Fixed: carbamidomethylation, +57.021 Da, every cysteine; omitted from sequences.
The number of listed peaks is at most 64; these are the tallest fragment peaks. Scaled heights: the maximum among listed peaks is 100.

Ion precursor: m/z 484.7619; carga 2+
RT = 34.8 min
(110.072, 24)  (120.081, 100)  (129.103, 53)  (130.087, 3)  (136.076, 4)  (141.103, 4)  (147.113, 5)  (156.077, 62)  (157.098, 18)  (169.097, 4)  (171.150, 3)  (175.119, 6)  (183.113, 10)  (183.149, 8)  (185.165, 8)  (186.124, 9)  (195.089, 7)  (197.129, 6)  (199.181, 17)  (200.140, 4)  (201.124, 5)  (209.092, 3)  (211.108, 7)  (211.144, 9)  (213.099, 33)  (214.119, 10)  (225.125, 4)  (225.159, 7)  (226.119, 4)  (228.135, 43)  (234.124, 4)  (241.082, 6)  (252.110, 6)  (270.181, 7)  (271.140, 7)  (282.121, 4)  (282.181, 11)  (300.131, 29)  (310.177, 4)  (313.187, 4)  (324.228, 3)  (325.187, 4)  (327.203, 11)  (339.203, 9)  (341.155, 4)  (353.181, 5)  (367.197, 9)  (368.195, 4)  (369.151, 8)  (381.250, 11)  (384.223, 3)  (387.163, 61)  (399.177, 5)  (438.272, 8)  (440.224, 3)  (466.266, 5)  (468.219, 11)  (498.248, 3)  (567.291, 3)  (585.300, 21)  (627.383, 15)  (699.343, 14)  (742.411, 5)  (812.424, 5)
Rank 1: GVLNVVSSGH
How sure: 99%
Monoisotopic mass: 967.5087 Da
Matched intensity: 58%
Bonds covered: 7 of 9
Source protein: E3 ubiquitin-protein ligase RNF26 (RNF26, Q9BY78)
Protein positions: 118-127
Assigned peaks:
156.077	y1
387.163	y4
129.103	a2
228.135	LN internal
213.099	y2
300.131	y3
110.072	H immonium
585.300	y6
157.098	b2
699.343	y7
468.219	y5-H2O
327.203	VLN internal
214.119	NV internal
367.197	b4-NH3
186.124	NV-CO internal
369.151	y4-H2O
195.089	y2-H2O
270.181	b3
466.266	b5-NH3
812.424	y8
200.140	LN-CO internal
282.121	y3-H2O
313.187	NVV internal
567.291	y6-H2O
384.223	b4

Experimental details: Sample: Homo sapiens. Fragmentation = HCD.